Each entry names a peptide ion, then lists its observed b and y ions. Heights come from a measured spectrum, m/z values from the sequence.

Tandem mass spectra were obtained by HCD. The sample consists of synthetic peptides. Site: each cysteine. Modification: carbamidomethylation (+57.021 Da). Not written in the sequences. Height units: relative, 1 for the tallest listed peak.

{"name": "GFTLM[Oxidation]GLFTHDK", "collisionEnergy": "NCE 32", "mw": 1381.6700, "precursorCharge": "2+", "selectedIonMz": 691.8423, "ions": [[817.420, 1.000, "y7"], [964.456, 0.772, "y8"], [306.145, 0.684, "b3"], [647.315, 0.388, "y5"], [500.246, 0.381, "y4"], [205.097, 0.367, "b2"], [399.199, 0.356, "y3"], [1077.540, 0.246, "y9"], [482.731, 0.217, "y8++"], [539.273, 0.190, "y9++"], [589.797, 0.185, "y10++"], [262.140, 0.180, "y2"], [760.399, 0.140, "y6"], [1178.587, 0.126, "y10"], [147.113, 0.103, "y1"], [419.229, 0.084, "b4"], [566.264, 0.037, "b5"], [1236.572, 0.022, "b11"], [663.332, 0.021, "y11++"], [883.438, 0.019, "b8"], [736.370, 0.018, "b7"]]}

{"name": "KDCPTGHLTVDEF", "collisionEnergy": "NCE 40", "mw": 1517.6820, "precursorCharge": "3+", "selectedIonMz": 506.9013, "ions": [[166.086, 1.000, "y1"], [398.674, 0.373, "b7++"], [796.341, 0.187, "b7"], [505.740, 0.121, "b9++"], [659.282, 0.109, "b6"], [455.216, 0.086, "b8++"], [404.160, 0.081, "b3"], [244.129, 0.066, "b2"], [612.788, 0.038, "b11++"], [909.425, 0.027, "b8"], [555.274, 0.019, "b10++"]]}

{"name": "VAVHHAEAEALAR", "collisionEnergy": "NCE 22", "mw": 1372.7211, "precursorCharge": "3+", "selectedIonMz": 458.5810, "ions": [[602.315, 1.000, "y11++"], [637.834, 0.985, "y12++"], [552.781, 0.362, "y10++"], [171.113, 0.331, "b2"], [372.693, 0.296, "b7++"], [630.357, 0.289, "y6"], [430.277, 0.270, "y4"], [472.733, 0.234, "b9++"], [559.320, 0.193, "y5"], [484.251, 0.159, "y9++"], [408.212, 0.139, "b8++"], [246.156, 0.110, "y2"], [359.240, 0.103, "y3"], [544.299, 0.101, "b5"], [967.496, 0.099, "y9"], [308.172, 0.094, "b6++"], [759.400, 0.084, "y7"], [175.119, 0.083, "y1"], [508.251, 0.071, "b10++"], [830.437, 0.069, "y8"], [744.379, 0.052, "b7"], [615.336, 0.045, "b6"]]}

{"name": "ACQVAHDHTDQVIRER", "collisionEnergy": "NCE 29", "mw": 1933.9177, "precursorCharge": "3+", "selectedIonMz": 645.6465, "ions": [[738.869, 1.000, "y12++"], [788.403, 0.873, "y13++"], [852.432, 0.716, "y14++"], [703.350, 0.640, "y11++"], [577.307, 0.457, "y9++"], [232.075, 0.292, "b2"], [360.134, 0.252, "b3"], [530.239, 0.231, "b5"], [175.119, 0.202, "y1"], [459.202, 0.201, "b4"], [634.821, 0.192, "y10++"], [400.741, 0.162, "y6++"], [782.325, 0.153, "b7"]]}

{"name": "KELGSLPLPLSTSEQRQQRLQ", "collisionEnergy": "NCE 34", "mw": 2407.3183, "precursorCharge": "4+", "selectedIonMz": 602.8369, "ions": [[785.918, 1.000, "y13++"], [680.850, 0.500, "y11++"], [628.366, 0.474, "b6"], [737.392, 0.264, "y12++"], [147.076, 0.169, "y1"], [524.281, 0.133, "y13+++"], [838.503, 0.121, "b8"], [637.334, 0.061, "y10++"], [515.282, 0.052, "b5"], [478.773, 0.052, "y7++"], [586.810, 0.051, "y9++"], [363.213, 0.042, "b7++"], [842.460, 0.038, "y14++"], [468.282, 0.035, "b9++"], [371.229, 0.032, "b3"], [725.419, 0.031, "b7"], [890.987, 0.026, "y15++"], [258.145, 0.021, "b2"], [622.342, 0.021, "b17+++"], [260.160, 0.020, "y2"], [543.294, 0.017, "y8++"], [428.250, 0.013, "b4"], [594.327, 0.009, "y15+++"], [416.262, 0.008, "y3"], [544.320, 0.008, "y4"], [314.687, 0.007, "b6++"], [419.755, 0.006, "b8++"]]}

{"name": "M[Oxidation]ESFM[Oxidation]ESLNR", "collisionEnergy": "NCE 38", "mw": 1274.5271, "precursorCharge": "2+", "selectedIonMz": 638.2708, "ions": [[618.321, 1.000, "y5"], [489.278, 0.997, "y4"], [277.085, 0.783, "b2"], [175.119, 0.561, "y1"], [765.356, 0.418, "y6"], [402.246, 0.305, "y3"], [999.456, 0.294, "y8"], [289.162, 0.287, "y2"], [364.117, 0.273, "b3"], [912.424, 0.206, "y7"], [1128.499, 0.065, "y9"], [511.186, 0.051, "b4"], [383.182, 0.041, "y6++"], [456.716, 0.027, "y7++"]]}

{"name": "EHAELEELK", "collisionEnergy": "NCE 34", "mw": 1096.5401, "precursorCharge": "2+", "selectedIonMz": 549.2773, "ions": [[267.109, 1.000, "b2"], [831.446, 0.857, "y7"], [260.197, 0.691, "y2"], [147.113, 0.632, "y1"], [484.756, 0.561, "y8++"], [338.146, 0.333, "b3"], [760.409, 0.272, "y6"], [631.366, 0.266, "y5"], [709.315, 0.247, "b6"], [518.282, 0.187, "y4"], [389.239, 0.179, "y3"], [580.273, 0.173, "b5"], [467.188, 0.164, "b4"], [838.358, 0.158, "b7"], [355.161, 0.018, "b6++"], [951.442, 0.018, "b8"], [968.505, 0.010, "y8"], [419.682, 0.003, "b7++"]]}

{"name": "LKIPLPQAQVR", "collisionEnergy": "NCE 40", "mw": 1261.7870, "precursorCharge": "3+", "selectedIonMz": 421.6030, "ions": [[473.283, 1.000, "y4"], [698.394, 0.853, "y6"], [175.119, 0.691, "y1"], [601.342, 0.663, "y5"], [402.246, 0.557, "y3"], [242.186, 0.405, "b2"], [355.270, 0.405, "b3"], [452.323, 0.395, "b4"], [349.701, 0.209, "y6++"], [565.407, 0.135, "b5"], [274.187, 0.125, "y2"], [908.531, 0.070, "y8"], [811.478, 0.054, "y7"]]}

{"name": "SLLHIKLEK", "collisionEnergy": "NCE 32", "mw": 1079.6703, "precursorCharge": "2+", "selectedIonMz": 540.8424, "ions": [[440.784, 1.000, "y7++"], [767.477, 0.929, "y6"], [201.123, 0.891, "b2"], [384.242, 0.838, "y6++"], [630.419, 0.618, "y5"], [451.266, 0.495, "b4"], [880.561, 0.493, "y7"], [147.113, 0.475, "y1"], [517.334, 0.405, "y4"], [564.350, 0.339, "b5"], [934.572, 0.269, "b8"], [389.239, 0.237, "y3"], [276.155, 0.178, "y2"], [497.326, 0.149, "y8++"], [805.529, 0.143, "b7"], [692.445, 0.113, "b6"], [314.207, 0.082, "b3"], [467.790, 0.035, "b8++"], [403.268, 0.020, "b7++"]]}

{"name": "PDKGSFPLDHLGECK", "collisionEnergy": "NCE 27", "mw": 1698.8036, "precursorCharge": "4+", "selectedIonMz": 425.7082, "ions": [[534.761, 1.000, "y9++"], [356.843, 0.452, "y9+++"], [493.208, 0.296, "y4"], [486.234, 0.198, "y8++"], [307.143, 0.191, "y2"], [316.656, 0.147, "b6++"], [606.292, 0.145, "y5"], [858.377, 0.112, "y7"], [547.767, 0.101, "b10++"], [365.514, 0.085, "b10+++"], [632.304, 0.081, "b6"], [429.692, 0.077, "y7++"], [479.237, 0.077, "b9++"], [147.113, 0.070, "y1"], [372.179, 0.066, "y6++"], [534.924, 0.058, "y14+++"], [341.182, 0.054, "b3"], [743.350, 0.042, "y6"], [398.203, 0.041, "b4"], [957.468, 0.038, "b9"], [680.322, 0.035, "y12++"], [485.235, 0.034, "b5"], [496.582, 0.033, "y13+++"], [971.461, 0.031, "y8"], [303.649, 0.031, "y5++"], [604.309, 0.028, "b11++"], [365.182, 0.026, "b7++"], [213.087, 0.024, "b2"], [465.230, 0.023, "b13+++"], [608.295, 0.022, "y10++"], [405.866, 0.021, "y10+++"], [243.121, 0.020, "b5++"]]}

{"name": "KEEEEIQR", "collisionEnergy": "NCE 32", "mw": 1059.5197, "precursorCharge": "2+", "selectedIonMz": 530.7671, "ions": [[932.432, 1.000, "y7"], [803.389, 0.907, "y6"], [674.347, 0.230, "y5"], [545.304, 0.156, "y4"], [303.178, 0.144, "y2"], [175.119, 0.139, "y1"], [416.262, 0.102, "y3"], [258.145, 0.064, "b2"]]}

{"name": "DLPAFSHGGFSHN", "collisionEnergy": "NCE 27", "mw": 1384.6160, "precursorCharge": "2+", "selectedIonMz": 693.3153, "ions": [[579.260, 1.000, "y11++"], [842.354, 0.077, "y8"], [635.802, 0.072, "y12++"], [1157.512, 0.068, "y11"], [618.263, 0.068, "y6"], [755.322, 0.052, "y7"], [989.422, 0.050, "y9"], [495.215, 0.041, "y9++"], [229.118, 0.038, "b2"], [627.289, 0.036, "b12++"], [397.208, 0.036, "b4"], [326.171, 0.033, "b3"], [270.120, 0.031, "y2"], [1060.459, 0.030, "y10"], [561.242, 0.025, "y5"], [504.220, 0.024, "y4"], [530.733, 0.020, "y10++"], [357.152, 0.019, "y3"], [1116.511, 0.015, "b11"], [544.277, 0.014, "b5"], [1029.479, 0.010, "b10"], [378.165, 0.009, "y7++"], [133.061, 0.009, "y1"], [768.367, 0.007, "b7"], [421.681, 0.006, "y8++"], [631.309, 0.005, "b6"], [882.410, 0.004, "b9"]]}

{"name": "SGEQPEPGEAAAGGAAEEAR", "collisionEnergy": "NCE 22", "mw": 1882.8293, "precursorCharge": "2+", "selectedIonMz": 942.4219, "ions": [[741.845, 1.000, "y16++"], [1256.587, 0.439, "y14"], [628.257, 0.268, "b6"], [1482.682, 0.245, "y16"], [402.162, 0.170, "b4"], [628.797, 0.151, "y14++"], [760.358, 0.113, "y8"], [973.470, 0.105, "y11"], [831.396, 0.101, "y9"], [902.433, 0.072, "y10"], [1124.485, 0.060, "b12"], [1053.448, 0.049, "b11"], [982.411, 0.048, "b10"], [375.199, 0.032, "y3"], [911.374, 0.032, "b9"], [703.337, 0.030, "y7"], [1102.512, 0.028, "y12"], [575.278, 0.027, "y5"], [246.156, 0.025, "y2"]]}